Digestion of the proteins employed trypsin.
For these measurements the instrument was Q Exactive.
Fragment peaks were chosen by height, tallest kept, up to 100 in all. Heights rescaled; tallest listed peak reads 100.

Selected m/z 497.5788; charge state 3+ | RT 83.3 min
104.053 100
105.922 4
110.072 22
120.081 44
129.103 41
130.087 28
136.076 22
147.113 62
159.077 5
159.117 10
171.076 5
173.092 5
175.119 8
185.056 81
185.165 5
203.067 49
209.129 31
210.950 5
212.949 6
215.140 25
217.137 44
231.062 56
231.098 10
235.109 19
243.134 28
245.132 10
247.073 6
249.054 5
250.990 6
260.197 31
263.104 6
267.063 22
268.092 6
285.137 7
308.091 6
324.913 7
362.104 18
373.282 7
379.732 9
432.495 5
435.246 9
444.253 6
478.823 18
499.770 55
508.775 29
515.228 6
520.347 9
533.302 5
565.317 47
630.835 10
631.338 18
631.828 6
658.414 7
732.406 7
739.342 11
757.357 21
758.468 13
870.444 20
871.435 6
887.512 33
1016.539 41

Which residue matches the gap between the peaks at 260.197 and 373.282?
Difference 113.085, in line with leucine or isoleucine (L/I) (residue mass 113.084).

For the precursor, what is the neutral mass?
From (m/z − 1.00728) × 3 we get 1489.715 Da.

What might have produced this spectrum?
DDMLEETHFILK (secure)

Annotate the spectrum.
{"imm(M)": 104.053, "imm(H)": 110.072, "imm(F)": 120.081, "y1-18": 129.103, "y1-17": 130.087, "y1": 147.113, "a2": 203.067, "int LE-28": 215.140, "int ML-28": 217.137, "b2": 231.062, "int ET": 231.098, "int LE": 243.134, "int ML": 245.132, "int DM": 247.073, "y2": 260.197, "int HF": 285.137, "b3": 362.104, "y3": 373.282, "y6^2": 379.732, "y7-18^2": 435.246, "y7^2": 444.253, "y8-18^2": 499.770, "y8^2": 508.775, "int ETHF": 515.228, "y4": 520.347, "y9^2": 565.317, "y10^2": 630.835, "y6": 758.468, "y7": 887.512, "y8": 1016.539}

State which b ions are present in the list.
b2 and b3.

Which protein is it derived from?
Secreted protein, putative (8052432, B7PLI8, Ixodes scapularis), residues 56 to 67.

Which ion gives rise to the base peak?
That peak, m/z 104.053, is imm(M): the immonium ion of methionine.